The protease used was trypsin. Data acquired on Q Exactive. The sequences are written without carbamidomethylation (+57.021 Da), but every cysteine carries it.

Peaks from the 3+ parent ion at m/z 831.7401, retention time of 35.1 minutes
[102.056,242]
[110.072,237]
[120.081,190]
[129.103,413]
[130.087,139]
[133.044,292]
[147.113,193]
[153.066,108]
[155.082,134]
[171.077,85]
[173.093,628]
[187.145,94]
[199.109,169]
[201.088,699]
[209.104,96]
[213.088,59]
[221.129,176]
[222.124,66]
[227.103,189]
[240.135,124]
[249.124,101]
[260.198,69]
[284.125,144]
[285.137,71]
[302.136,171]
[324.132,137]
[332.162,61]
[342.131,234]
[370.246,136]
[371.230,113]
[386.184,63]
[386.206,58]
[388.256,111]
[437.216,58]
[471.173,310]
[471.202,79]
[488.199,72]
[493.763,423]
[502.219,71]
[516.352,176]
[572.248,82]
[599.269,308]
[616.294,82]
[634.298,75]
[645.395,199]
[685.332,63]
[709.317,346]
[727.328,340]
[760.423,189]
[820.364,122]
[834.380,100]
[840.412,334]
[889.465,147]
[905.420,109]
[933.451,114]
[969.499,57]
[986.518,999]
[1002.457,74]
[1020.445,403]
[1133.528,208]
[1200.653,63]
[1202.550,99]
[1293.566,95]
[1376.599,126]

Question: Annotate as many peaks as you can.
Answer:
- imm E, 102.056
- imm H, 110.072
- imm F, 120.081
- y1-H2O, 129.103
- y1-NH3, 130.087
- imm C(cam), 133.044
- y1, 147.113
- a2, 173.093
- int(PE-CO), 199.109
- b2, 201.088
- int(HA), 209.104
- int(TF-CO), 221.129
- int(PE), 227.103
- int(TF), 249.124
- y2, 260.198
- b3-H2O, 284.125
- int(FH), 285.137
- b3, 302.136
- int(HAD), 324.132
- int(PED), 342.131
- y3-H2O, 370.246
- y3-NH3, 371.230
- int(TFH), 386.184
- int(EKQ), 386.206
- y3, 388.256
- int(HADI), 437.216
- int(PEDE), 471.173
- int(FHAD), 471.202
- y8++, 493.763
- int(EDEK), 502.219
- y4, 516.352
- int(PEDEK), 599.269
- y5, 645.395
- int(PEDEKQ), 727.328
- y6, 760.423
- b7, 834.380
- y7, 889.465
- b8, 905.420
- y8-NH3, 969.499
- y8, 986.518
- b9, 1020.445
- b10, 1133.528
- y10, 1200.653
- b11, 1293.566
- b12-H2O, 1376.599

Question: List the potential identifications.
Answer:
#1 AETFTFHADICTLPEDEKQIK 99%

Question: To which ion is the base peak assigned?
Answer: m/z 986.518: y8, the last 8 residues (PEDEKQIK), charge 1+.

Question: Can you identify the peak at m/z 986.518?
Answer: The peak at m/z 986.518 is the ion y8, which here means the last 8 residues (PEDEKQIK), charge 1+.